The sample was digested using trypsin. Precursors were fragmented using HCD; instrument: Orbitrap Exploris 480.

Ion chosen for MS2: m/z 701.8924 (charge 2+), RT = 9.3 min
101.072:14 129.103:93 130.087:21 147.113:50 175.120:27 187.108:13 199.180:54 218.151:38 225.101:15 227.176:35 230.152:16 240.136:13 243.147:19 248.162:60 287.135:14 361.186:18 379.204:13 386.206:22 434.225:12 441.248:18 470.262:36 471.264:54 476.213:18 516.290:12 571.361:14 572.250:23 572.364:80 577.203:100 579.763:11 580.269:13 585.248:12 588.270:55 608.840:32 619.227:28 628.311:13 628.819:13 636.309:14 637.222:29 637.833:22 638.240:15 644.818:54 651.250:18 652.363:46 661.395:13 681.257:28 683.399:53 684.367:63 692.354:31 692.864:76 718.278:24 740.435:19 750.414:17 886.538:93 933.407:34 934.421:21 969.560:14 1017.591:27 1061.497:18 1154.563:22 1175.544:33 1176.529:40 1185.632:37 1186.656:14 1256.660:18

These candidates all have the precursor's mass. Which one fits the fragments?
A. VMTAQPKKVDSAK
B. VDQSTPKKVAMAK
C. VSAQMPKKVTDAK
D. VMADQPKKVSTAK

C - VSAQMPKKVTDAK.

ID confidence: firm
What each peak is:
ion	m/z
immonium Q	101.072
y1-H2O	129.103
y1-NH3	130.087
y1	147.113
b2	187.108
y2	218.151
a3	230.152
b3-H2O	240.136
int. SAQ	287.135
b4	386.206
y4	434.225
y11++	608.840
y12++	652.363
y6	661.395
y8	886.538
b9	969.560
b11	1185.632
b12	1256.660